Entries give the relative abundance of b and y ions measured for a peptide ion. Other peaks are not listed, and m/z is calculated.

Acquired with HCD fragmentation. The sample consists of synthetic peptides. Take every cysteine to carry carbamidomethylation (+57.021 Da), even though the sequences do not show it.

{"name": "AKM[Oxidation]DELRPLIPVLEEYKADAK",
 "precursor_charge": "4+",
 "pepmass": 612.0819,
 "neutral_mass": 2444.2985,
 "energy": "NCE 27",
 "moz": [147.113, 200.139, 218.150, 347.175, 348.190, 404.214, 412.711, 427.573, 430.718, 462.202, 477.232, 529.299, 532.309, 533.774, 535.787, 541.304, 584.318, 591.244, 592.329, 619.028, 631.835, 640.855, 662.042, 688.377, 690.389, 695.372, 700.384, 705.050, 743.393, 746.931, 749.396, 767.072, 793.445, 811.453, 824.415, 860.429, 875.974, 953.457, 1066.542, 1183.650],
 "y": [22, 36, 74, 4, 15, 17, 10, 12, 17, 6, 6, 5, 13, 15, 7, 8, 14, 10, 98, 39, 23, 18, 12, 13, 85, 18, 12, 8, 100, 19, 85, 10, 6, 23, 22, 9, 19, 23, 15, 12],
 "ann": ["y1", "b2", "y2", "b3", "y6²⁺", "y4", "y7²⁺", "b11³⁺", "b7²⁺", "b4", "y8²⁺", "y14³⁺", "y5", "y9²⁺", "b9²⁺", "b14³⁺", "b15³⁺", "b5", "b10²⁺", "y16³⁺", "y11²⁺", "b11²⁺", "y17³⁺", "y12²⁺", "b12²⁺", "y6", "y18³⁺", "b18³⁺", "b19³⁺", "b13²⁺", "y19³⁺", "b20³⁺", "y14²⁺", "b14²⁺", "y7", "b7", "b15²⁺", "y8", "y9", "b10"]}

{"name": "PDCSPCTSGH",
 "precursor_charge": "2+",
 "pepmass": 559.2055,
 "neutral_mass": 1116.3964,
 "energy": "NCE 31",
 "moz": [156.077, 213.087, 300.130, 373.118, 401.178, 460.150, 561.209, 658.261, 745.293, 905.313, 905.324, 1020.351],
 "y": [33, 31, 12, 26, 21, 10, 7, 100, 26, 32, 32, 45],
 "ann": ["y1", "b2", "y3", "b3", "y4", "b4", "y5", "y6", "y7", "b8", "y8", "y9"]}

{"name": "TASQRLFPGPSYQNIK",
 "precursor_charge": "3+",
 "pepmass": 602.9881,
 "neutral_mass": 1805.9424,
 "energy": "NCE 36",
 "moz": [147.113, 173.092, 260.197, 272.646, 329.188, 374.240, 425.227, 502.298, 544.284, 632.340, 657.368, 665.362, 752.394, 804.436, 817.936, 849.446, 853.455, 906.468, 958.510, 1003.521],
 "y": [34, 63, 19, 3, 9, 28, 56, 23, 74, 54, 65, 41, 59, 100, 37, 65, 5, 73, 45, 74],
 "ann": ["y1", "b2", "y2", "b5²⁺", "b6²⁺", "y3", "y7²⁺", "y4", "b5", "y11²⁺", "b6", "y5", "y6", "b7", "y14²⁺", "y7", "y15²⁺", "y8", "b9", "y9"]}

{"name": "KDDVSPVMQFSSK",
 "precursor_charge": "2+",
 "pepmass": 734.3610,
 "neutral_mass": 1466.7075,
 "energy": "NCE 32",
 "moz": [147.113, 234.145, 244.129, 321.177, 359.156, 458.225, 468.245, 545.257, 596.304, 727.344, 741.378, 826.413, 923.466, 1000.477, 1010.498, 1109.566, 1147.545, 1224.593, 1234.577, 1321.609, 1339.620],
 "y": [17, 17, 29, 19, 18, 9, 29, 21, 15, 31, 15, 6, 100, 7, 81, 18, 8, 18, 8, 8, 28],
 "ann": ["y1", "y2", "b2", "y3", "b3", "b4", "y4", "b5", "y5", "y6", "b7", "y7", "y8", "b9", "y9", "y10", "b10", "y11", "b11", "b12", "y12"]}

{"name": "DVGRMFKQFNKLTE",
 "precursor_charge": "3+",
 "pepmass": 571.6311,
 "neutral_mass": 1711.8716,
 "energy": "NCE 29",
 "moz": [148.060, 215.103, 249.108, 362.192, 428.225, 440.232, 481.747, 490.287, 504.280, 555.282, 559.266, 604.330, 612.303, 676.351, 706.334, 732.893, 749.895, 751.398, 783.417, 834.429, 879.457],
 "y": [100, 22, 78, 6, 8, 8, 61, 12, 11, 13, 12, 31, 10, 68, 43, 79, 86, 45, 69, 67, 24],
 "ann": ["y1", "b2", "y2", "y3", "b4", "y7²⁺", "b8²⁺", "y4", "y8²⁺", "b9²⁺", "b5", "y5", "b10²⁺", "b11²⁺", "b6", "b12²⁺", "y12²⁺", "y6", "b13²⁺", "b7", "y7"]}

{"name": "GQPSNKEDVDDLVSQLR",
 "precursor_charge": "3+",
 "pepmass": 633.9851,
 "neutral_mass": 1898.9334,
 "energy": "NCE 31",
 "moz": [175.119, 186.087, 252.150, 288.203, 301.685, 358.227, 416.262, 478.228, 503.294, 593.255, 602.362, 649.797, 708.870, 715.446, 765.892, 809.408, 830.473, 856.380, 857.934, 945.500, 1044.568, 1159.595, 1185.502, 1288.638, 1298.586, 1416.733],
 "y": [6, 36, 1, 4, 2, 1, 6, 1, 55, 2, 44, 1, 4, 13, 6, 11, 13, 2, 100, 16, 5, 10, 5, 9, 2, 1],
 "ann": ["y1", "b2", "y4²⁺", "y2", "y5²⁺", "y6²⁺", "y3", "b9²⁺", "y4", "b11²⁺", "y5", "b12²⁺", "y12²⁺", "y6", "y13²⁺", "y14²⁺", "y7", "b8", "y15²⁺", "y8", "y9", "y10", "b11", "y11", "b12", "y12"]}

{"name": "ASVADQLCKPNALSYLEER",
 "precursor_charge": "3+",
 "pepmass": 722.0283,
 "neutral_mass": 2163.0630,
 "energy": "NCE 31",
 "moz": [159.076, 175.119, 258.145, 304.162, 329.182, 433.204, 444.209, 546.288, 572.267, 596.304, 628.309, 660.351, 685.352, 709.352, 740.367, 796.384, 796.909, 845.382, 860.938, 909.468, 918.451, 953.970, 980.505, 1003.504, 1191.600, 1319.695, 1479.726],
 "y": [24, 30, 35, 19, 17, 13, 8, 17, 8, 20, 9, 32, 7, 20, 38, 74, 34, 16, 30, 30, 72, 78, 12, 15, 100, 9, 10],
 "ann": ["b2", "y1", "b3", "y2", "b4", "y3", "b5", "y4", "b6", "y10²⁺", "b12²⁺", "y11²⁺", "b7", "y5", "y12²⁺", "y6", "y13²⁺", "b8", "y14²⁺", "y7", "y15²⁺", "y16²⁺", "y8", "y17²⁺", "y10", "y11", "y12"]}

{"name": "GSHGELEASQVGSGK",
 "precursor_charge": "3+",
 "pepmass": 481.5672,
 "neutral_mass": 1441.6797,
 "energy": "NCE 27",
 "moz": [147.113, 204.134, 224.132, 288.161, 291.166, 331.677, 348.188, 355.659, 367.196, 391.177, 434.693, 447.256, 468.184, 498.723, 575.315, 581.268, 662.347, 710.310, 733.384, 781.348, 996.438],
 "y": [16, 18, 7, 10, 10, 13, 99, 19, 7, 31, 15, 100, 18, 9, 38, 34, 68, 57, 49, 47, 14],
 "ann": ["y1", "y2", "y5²⁺", "y6²⁺", "y3", "y7²⁺", "y4", "b7²⁺", "y8²⁺", "b8²⁺", "b9²⁺", "y5", "b5", "b10²⁺", "y6", "b6", "y7", "b7", "y8", "b8", "b10"]}

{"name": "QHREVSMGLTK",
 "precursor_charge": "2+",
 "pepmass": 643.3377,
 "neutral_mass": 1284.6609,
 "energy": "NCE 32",
 "moz": [147.113, 248.160, 266.125, 361.245, 418.266, 422.226, 463.219, 519.761, 549.307, 551.268, 570.285, 579.308, 636.339, 650.337, 735.407, 737.369, 864.450, 868.409, 925.431, 1020.551, 1038.515, 1139.563],
 "y": [60, 100, 6, 11, 24, 4, 45, 21, 6, 6, 19, 14, 14, 12, 4, 7, 4, 13, 46, 15, 57, 17],
 "ann": ["y1", "y2", "b2", "y3", "y4", "b3", "b8²⁺", "b9²⁺", "y5", "b4", "b10²⁺", "y10²⁺", "y6", "b5", "y7", "b6", "y8", "b7", "b8", "y9", "b9", "b10"]}

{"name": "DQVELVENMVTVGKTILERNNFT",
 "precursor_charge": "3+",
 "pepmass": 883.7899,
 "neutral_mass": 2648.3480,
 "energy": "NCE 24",
 "moz": [244.093, 343.161, 472.204, 585.288, 646.852, 684.356, 746.910, 893.448, 918.985, 983.507, 1033.041, 1089.583, 1154.104, 1203.639],
 "y": [100, 34, 27, 17, 10, 16, 7, 9, 20, 47, 54, 47, 81, 52],
 "ann": ["b2", "b3", "b4", "b5", "y11²⁺", "b6", "y13²⁺", "y7", "y16²⁺", "y17²⁺", "y18²⁺", "y19²⁺", "y20²⁺", "y21²⁺"]}

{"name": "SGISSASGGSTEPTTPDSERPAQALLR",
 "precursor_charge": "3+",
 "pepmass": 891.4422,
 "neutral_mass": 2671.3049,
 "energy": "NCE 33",
 "moz": [145.061, 175.119, 258.145, 288.203, 345.177, 462.791, 503.246, 570.828, 676.868, 704.321, 727.392, 768.473, 826.442, 890.963, 924.574, 941.487, 985.003, 1013.514, 1042.024, 1085.540, 1121.059, 1140.648, 1164.575, 1208.091],
 "y": [2, 24, 18, 3, 10, 9, 4, 52, 23, 2, 10, 13, 100, 16, 4, 18, 12, 22, 43, 50, 18, 7, 20, 12],
 "ann": ["b2", "y1", "b3", "y2", "b4", "y8²⁺", "b6", "y10²⁺", "y12²⁺", "b9", "y13²⁺", "y7", "y15²⁺", "y16²⁺", "y8", "y17²⁺", "y18²⁺", "y19²⁺", "y20²⁺", "y21²⁺", "y22²⁺", "y10", "y23²⁺", "y24²⁺"]}

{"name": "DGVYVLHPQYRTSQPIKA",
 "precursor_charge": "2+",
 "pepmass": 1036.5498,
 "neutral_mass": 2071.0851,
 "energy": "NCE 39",
 "moz": [173.056, 218.150, 272.124, 428.287, 435.187, 534.256, 644.854, 647.340, 784.399, 900.526, 1063.589, 1191.648, 1288.701, 1425.760, 1538.844],
 "y": [6, 23, 100, 8, 45, 19, 3, 5, 6, 3, 3, 3, 44, 7, 3],
 "ann": ["b2", "y2", "b3", "y4", "b4", "b5", "y11²⁺", "b6", "b7", "y8", "y9", "y10", "y11", "y12", "y13"]}

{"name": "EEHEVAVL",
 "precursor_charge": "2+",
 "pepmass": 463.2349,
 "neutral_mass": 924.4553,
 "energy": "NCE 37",
 "moz": [132.102, 231.170, 396.151, 525.194, 624.262, 695.299, 794.368],
 "y": [82, 11, 61, 100, 66, 54, 3],
 "ann": ["y1", "y2", "b3", "b4", "b5", "b6", "b7"]}